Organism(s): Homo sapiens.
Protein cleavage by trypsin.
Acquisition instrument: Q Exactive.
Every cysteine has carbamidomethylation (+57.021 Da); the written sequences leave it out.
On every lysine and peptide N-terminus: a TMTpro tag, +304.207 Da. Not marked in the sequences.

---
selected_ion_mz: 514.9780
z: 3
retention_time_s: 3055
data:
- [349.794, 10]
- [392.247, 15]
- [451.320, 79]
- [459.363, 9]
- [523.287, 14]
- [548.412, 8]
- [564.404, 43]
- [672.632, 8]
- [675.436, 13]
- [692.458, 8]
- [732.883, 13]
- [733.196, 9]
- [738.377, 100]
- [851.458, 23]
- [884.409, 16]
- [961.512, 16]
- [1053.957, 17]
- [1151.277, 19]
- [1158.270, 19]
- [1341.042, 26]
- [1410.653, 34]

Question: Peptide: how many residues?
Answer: Peptide length = 8 residues.

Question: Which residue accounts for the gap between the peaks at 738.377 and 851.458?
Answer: The spacing of 113.081 matches leucine or isoleucine (L/I), whose residue mass is 113.084.

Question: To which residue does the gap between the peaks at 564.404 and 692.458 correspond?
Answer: Peak-to-peak difference 128.054; matches glutamine (Q), residue mass 128.059.

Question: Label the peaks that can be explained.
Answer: {"b1": 392.247, "y1": 451.320, "b2": 523.287, "y2": 564.404, "y3-NH3": 675.436, "y3": 692.458, "b4": 738.377, "b5": 851.458, "b6-H2O": 961.512}

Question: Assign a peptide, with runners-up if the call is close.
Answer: SMTNLQIK (99%)